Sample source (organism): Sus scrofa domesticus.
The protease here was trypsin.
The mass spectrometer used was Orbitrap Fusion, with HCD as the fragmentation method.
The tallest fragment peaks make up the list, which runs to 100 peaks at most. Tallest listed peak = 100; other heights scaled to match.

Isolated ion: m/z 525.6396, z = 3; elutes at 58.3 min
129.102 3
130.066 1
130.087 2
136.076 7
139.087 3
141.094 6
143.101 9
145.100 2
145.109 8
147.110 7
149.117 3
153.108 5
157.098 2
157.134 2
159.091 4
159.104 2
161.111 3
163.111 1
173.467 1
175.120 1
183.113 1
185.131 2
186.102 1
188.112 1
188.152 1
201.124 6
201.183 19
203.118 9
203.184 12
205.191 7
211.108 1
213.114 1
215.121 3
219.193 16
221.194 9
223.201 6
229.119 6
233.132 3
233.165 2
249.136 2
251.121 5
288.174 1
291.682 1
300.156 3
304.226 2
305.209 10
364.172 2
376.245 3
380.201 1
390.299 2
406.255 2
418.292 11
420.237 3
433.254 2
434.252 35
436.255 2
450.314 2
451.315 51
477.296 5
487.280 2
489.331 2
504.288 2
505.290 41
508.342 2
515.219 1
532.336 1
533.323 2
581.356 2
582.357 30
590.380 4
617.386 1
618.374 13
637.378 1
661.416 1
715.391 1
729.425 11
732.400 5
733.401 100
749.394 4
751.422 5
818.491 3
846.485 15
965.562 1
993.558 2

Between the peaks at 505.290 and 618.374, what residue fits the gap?
Measured gap 113.084 versus residue mass 113.084: a match to leucine or isoleucine (L/I).

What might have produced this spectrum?
(+304.21)-EAIDIFMK(+304.21) [99%]

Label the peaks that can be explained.
internal-ID-CO 201.124 | internal-ID 229.119 | y2++ 291.682 | internal-AID 300.156 | tag ion 305.209 | a1 406.255 | b1 434.252 | y1 451.315 | a2 477.296 | b2-H2O 487.280 | b2 505.290 | y2 582.357 | a3 590.380 | b3 618.374 | b4-H2O 715.391 | y3 729.425 | b4 733.401 | a5 818.491 | b5 846.485 | a6 965.562 | b6 993.558

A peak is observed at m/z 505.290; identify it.
m/z 505.290 is identified as b2, representing the first 2 residues (EA), charge 1+.